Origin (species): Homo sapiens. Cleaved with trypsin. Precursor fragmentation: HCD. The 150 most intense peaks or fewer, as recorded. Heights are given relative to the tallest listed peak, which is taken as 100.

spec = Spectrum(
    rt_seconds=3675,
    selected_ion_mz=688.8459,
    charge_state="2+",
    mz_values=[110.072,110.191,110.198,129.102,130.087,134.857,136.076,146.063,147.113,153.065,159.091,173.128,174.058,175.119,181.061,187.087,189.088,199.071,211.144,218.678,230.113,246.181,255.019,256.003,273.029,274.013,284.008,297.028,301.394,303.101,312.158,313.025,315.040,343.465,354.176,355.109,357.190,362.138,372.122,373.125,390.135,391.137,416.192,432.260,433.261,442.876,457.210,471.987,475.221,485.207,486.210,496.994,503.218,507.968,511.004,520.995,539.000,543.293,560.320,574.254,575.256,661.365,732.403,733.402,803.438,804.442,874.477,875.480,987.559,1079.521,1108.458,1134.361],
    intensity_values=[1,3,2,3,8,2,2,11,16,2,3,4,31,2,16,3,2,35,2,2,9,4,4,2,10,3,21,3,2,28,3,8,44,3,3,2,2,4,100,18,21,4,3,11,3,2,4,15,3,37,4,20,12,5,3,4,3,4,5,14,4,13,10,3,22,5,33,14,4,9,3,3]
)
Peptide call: (+42.01)-MESIAAATQWVK, 99%
Formula: C61H97N15O19S
Calculated monoisotopic mass: 1375.6806 Da
Intensity explained: 64%
Source protein: 17-beta-hydroxysteroid dehydrogenase type 6 (HSD17B6, O14756)
Protein positions: 87-98
Organism: Homo sapiens
Residues the ladder does not order: none
Annotated peaks: [(372.122, "b3-H2O"), (485.207, "b4-H2O"), (874.477, "y8"), (174.058, "b1"), (303.101, "b2"), (803.438, "y7"), (390.135, "b3"), (373.125, "b3-H2O 13C"), (147.113, "y1"), (574.254, "b5"), (875.480, "y8 13C"), (661.365, "y5"), (503.218, "b4"), (146.063, "a1"), (432.260, "y3"), (732.403, "y6"), (230.113, "internal TQ"), (130.087, "y1-NH3"), (804.442, "y7 13C"), (560.320, "y4"), (543.293, "y4-NH3"), (246.181, "y2"), (575.256, "b5 13C"), (486.210, "b4-H2O 13C"), (987.559, "y9"), (362.138, "a3"), (391.137, "b3 13C"), (416.192, "internal TQW"), (433.261, "y3 13C"), (733.402, "y6 13C"), (129.102, "y1-H2O"), (159.091, "Imm-W"), (475.221, "a4")]